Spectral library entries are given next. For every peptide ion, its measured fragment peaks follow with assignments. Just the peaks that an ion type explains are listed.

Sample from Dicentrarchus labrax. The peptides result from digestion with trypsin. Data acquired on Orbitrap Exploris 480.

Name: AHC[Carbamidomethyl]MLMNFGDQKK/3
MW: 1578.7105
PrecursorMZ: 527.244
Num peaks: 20
120.081 97 immonium F
129.102 100 y1-H2O
130.086 19 y1-NH3
133.043 22 immonium C(cam)
147.113 34 y1
181.109 12 a2
209.104 49 b2
244.092 13 internal DQ
292.078 12 internal C[Carbamidomethyl]M
369.134 28 b3
405.160 13 internal C[Carbamidomethyl]ML
500.174 37 b4
575.316 51 y5
585.264 13 a5
613.256 50 b5
722.383 31 y6
744.300 18 b6
819.400 19 y7-NH3
836.427 27 y7
858.339 12 b7
Confidence: confident

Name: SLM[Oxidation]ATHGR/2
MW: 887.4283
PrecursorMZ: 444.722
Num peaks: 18
173.129 100 a2
175.119 6 y1
191.085 4 internal M[Oxidation]A-CO
201.124 22 b2
219.080 4 internal M[Oxidation]A
232.141 11 y2
284.162 4 b3-CH4SO
312.665 21 y6-CH4SO++
335.659 4 y6-H2O++
344.664 29 y6++
348.160 6 b3
369.202 20 y3
401.209 8 y7++
412.723 17 p-CH4SO++
470.248 24 y4
541.285 52 y5
624.323 52 y6-CH4SO
688.321 36 y6
Confidence: confident

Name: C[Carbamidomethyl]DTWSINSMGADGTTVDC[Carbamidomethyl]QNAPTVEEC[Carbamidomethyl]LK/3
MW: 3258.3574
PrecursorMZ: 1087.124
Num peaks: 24
129.102 5 y1-H2O
133.043 8 a1
147.113 9 y1
159.092 6 immonium W
276.065 16 b2
359.101 9 b3-H2O
377.112 23 b3
420.228 12 y3
488.245 13 y8++
545.180 8 b4-H2O
549.271 14 y4
632.213 10 b5-H2O
650.223 6 b5
678.313 27 y5
745.297 8 b6-H2O
777.384 10 y6
878.438 7 y7
957.474 5 y8-H2O
975.482 100 y8
1046.522 26 y9
1160.562 21 y10
1271.602 5 y11-NH3
1448.653 7 y12
1563.678 18 y13
Confidence: confident